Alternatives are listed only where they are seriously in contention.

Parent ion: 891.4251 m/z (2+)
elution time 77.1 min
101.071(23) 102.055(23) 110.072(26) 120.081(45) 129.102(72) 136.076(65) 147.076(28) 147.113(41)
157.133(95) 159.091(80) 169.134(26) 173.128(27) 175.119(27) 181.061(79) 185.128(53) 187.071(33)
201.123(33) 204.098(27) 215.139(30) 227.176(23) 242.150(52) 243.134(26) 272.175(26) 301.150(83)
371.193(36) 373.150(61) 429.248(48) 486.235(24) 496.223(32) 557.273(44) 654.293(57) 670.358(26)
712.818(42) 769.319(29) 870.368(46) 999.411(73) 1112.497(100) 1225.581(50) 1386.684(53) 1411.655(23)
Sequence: AIGEWLLETDGTSMMK
Certainty: high
Also possible: none close
Molecular formula: C77H124N18O26S2
Monoisotopic mass: 1780.8376 Da
Matched intensity: 63%
Bond coverage: 11 of 15
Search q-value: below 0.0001
Annotation:
101.071(23)(unassigned) 102.055(23)(Imm-E) 110.072(26)(unassigned) 120.081(45)(unassigned) 129.102(72)(y1-H2O) 136.076(65)(unassigned) 147.076(28)(unassigned) 147.113(41)(y1)
157.133(95)(a2) 159.091(80)(Imm-W) 169.134(26)(unassigned) 173.128(27)(unassigned) 175.119(27)(unassigned) 181.061(79)(unassigned) 185.128(53)(b2) 187.071(33)(int(GE))
201.123(33)(unassigned) 204.098(27)(unassigned) 215.139(30)(int(LE-CO)) 227.176(23)(int(LL)) 242.150(52)(b3) 243.134(26)(int(LE)) 272.175(26)(unassigned) 301.150(83)(unassigned)
371.193(36)(b4) 373.150(61)(int(GEW)) 429.248(48)(unassigned) 486.235(24)(int(IGEW)) 496.223(32)(y4) 557.273(44)(b5) 654.293(57)(y6) 670.358(26)(b6)
712.818(42)(unassigned) 769.319(29)(y7) 870.368(46)(y8) 999.411(73)(y9) 1112.497(100)(y10) 1225.581(50)(y11) 1386.684(53)(unassigned) 1411.655(23)(y12)

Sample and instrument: Source species: Drosophila melanogaster. Digestion was done with trypsin. Instrument = Q Exactive; fragmentation = HCD.